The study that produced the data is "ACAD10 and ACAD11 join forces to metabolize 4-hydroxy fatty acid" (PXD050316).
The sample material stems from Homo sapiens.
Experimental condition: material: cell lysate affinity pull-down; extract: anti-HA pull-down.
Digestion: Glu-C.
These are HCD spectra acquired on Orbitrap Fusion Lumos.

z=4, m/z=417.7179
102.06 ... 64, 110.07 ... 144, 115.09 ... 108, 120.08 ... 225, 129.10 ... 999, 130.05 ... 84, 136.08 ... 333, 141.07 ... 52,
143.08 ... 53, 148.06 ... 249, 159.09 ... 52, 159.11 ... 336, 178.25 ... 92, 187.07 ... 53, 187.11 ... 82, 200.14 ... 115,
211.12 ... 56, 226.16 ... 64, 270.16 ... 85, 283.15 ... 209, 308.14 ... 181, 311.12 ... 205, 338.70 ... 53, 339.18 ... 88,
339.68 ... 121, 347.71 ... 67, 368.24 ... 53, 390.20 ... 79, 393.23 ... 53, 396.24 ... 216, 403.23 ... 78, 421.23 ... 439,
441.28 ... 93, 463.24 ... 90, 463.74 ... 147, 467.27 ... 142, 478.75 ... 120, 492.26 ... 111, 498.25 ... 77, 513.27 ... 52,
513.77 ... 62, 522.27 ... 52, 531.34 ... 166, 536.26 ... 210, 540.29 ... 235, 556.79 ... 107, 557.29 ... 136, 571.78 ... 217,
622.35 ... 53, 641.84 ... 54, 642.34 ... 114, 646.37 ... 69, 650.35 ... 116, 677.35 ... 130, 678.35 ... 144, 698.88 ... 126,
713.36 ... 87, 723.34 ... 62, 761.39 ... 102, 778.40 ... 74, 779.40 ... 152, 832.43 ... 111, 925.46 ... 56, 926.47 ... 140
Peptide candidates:
1) NARLAADDFRVKYE 90%
Modified residues: none | Chemical formula: C73H114N22O23 | Calculated mass: 1666.8427 Da | Precursor error: -0.1 ppm | Cleavages seen: 6 of 13 | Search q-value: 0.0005 | Protein's organism: Homo sapiens | Measured neutral mass: 1666.842 Da | Peptide ends: one end was not made by the enzyme | Order taken from the database: N1-A5, F9-K12
Fragment annotation: y1 = 148.06, y2 = 311.12, y6 2+ = 421.23, y7 2+ = 478.75, y8 2+ = 536.26, y9 2+ = 571.78, y1-H2O = 130.05, b10-H2O 2+ = 556.79, int FRVK = 531.34, imm(E) = 102.06, imm(F) = 120.08, imm(Y) = 136.08, b10-H2O 2+ M+1 = 557.29